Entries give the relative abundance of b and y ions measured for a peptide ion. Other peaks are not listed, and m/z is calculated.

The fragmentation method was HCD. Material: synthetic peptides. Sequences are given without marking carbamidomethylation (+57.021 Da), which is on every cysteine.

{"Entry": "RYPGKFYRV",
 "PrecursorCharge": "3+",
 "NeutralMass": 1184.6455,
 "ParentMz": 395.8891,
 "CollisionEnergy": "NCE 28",
 "peakList": [[118.0863, 31, "y1"], [209.1159, 8, "b3^2"], [237.6266, 7, "b4^2"], [274.1874, 47, "y2"], [292.6632, 87, "y4^2"], [301.6741, 23, "b5^2"], [320.1717, 413, "b2"], [356.7107, 42, "y5^2"], [375.2083, 90, "b6^2"], [417.2245, 18, "b3"], [433.7478, 36, "y7^2"], [437.2507, 511, "y3"], [474.2459, 794, "b4"], [515.2795, 10, "y8^2"], [584.3191, 999, "y4"], [602.3409, 248, "b5"], [712.4141, 61, "y5"], [769.4355, 80, "y6"], [866.4883, 12, "y7"]]}

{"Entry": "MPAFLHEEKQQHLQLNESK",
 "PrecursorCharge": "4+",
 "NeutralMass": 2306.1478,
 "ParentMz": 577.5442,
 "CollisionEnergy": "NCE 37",
 "peakList": [[147.1128, 430, "y1"], [229.1005, 58, "b2"], [234.1448, 999, "y2"], [300.1376, 75, "b3"], [363.1874, 125, "y3"], [447.2061, 40, "b4"], [477.2303, 334, "y4"], [484.7616, 108, "y8^2"], [560.2901, 27, "b5"], [573.2875, 60, "b14^3"], [583.2956, 414, "y14^3"], [590.3144, 372, "y5"], [620.9903, 85, "y15^3"], [670.0131, 178, "y16^3"], [676.8677, 149, "y11^2"], [693.6921, 225, "y17^3"], [697.3490, 52, "b6"], [718.3730, 418, "y6"], [721.0214, 44, "b18^3"], [726.0430, 197, "y18^3"], [741.3890, 163, "y12^2"], [795.3983, 53, "b13^2"], [805.9103, 275, "y13^2"], [831.4570, 437, "y7"], [859.4276, 80, "b14^2"], [874.4398, 441, "y14^2"], [930.9818, 97, "y15^2"], [968.5160, 208, "y8"], [972.9911, 34, "b16^2"], [1224.6332, 52, "y10"], [1352.7281, 37, "y11"], [1481.7706, 37, "y12"]]}

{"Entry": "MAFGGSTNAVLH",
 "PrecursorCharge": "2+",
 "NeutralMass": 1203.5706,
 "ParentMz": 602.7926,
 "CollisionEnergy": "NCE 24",
 "peakList": [[156.0768, 999, "y1"], [203.0849, 136, "b2"], [269.1608, 28, "y2"], [350.1533, 40, "b3"], [368.2292, 14, "y3"], [407.1747, 23, "b4"], [428.2196, 11, "y9^2"], [501.7538, 249, "y10^2"], [537.2723, 25, "y11^2"], [654.3569, 32, "y6"], [741.3890, 29, "y7"], [798.4105, 64, "y8"], [855.4319, 168, "y9"], [1002.5003, 118, "y10"], [1073.5375, 22, "y11"]]}

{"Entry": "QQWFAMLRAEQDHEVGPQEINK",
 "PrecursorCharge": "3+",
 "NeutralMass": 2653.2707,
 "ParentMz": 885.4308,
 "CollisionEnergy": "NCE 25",
 "peakList": [[147.1128, 189, "y1"], [257.1244, 358, "b2"], [261.1557, 273, "y2"], [374.2398, 149, "y3"], [443.2037, 166, "b3"], [575.7962, 141, "y10^2"], [728.3937, 160, "y6"], [785.4152, 341, "y7"], [821.3832, 132, "b13^2"], [875.4294, 120, "y15^2"], [884.4836, 393, "y8"], [935.4387, 229, "b15^2"], [997.4916, 131, "y17^2"], [1013.5262, 183, "y9"], [1033.0103, 437, "y18^2"], [1076.5051, 105, "b18^2"], [1106.5444, 620, "y19^2"], [1141.0264, 106, "b19^2"], [1150.5851, 175, "y10"], [1197.5684, 242, "b20^2"], [1199.5841, 999, "y20^2"], [1504.7002, 173, "b12"]]}

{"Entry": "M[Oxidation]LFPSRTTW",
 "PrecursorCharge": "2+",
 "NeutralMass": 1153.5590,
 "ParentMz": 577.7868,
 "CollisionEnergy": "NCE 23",
 "peakList": [[205.0972, 164, "y1"], [261.1267, 413, "b2"], [306.1448, 20, "y2"], [374.1928, 36, "y6^2"], [374.6942, 7, "b6^2"], [408.1952, 493, "b3"], [425.2180, 6, "b7^2"], [447.7271, 73, "y7^2"], [475.7419, 72, "b8^2"], [563.2936, 9, "y4"], [592.2800, 8, "b5"], [650.3256, 23, "y5"], [747.3784, 999, "y6"], [748.3810, 269, "b6"], [849.4287, 22, "b7"], [894.4468, 466, "y7"], [950.4764, 226, "b8"], [1007.5309, 23, "y8"]]}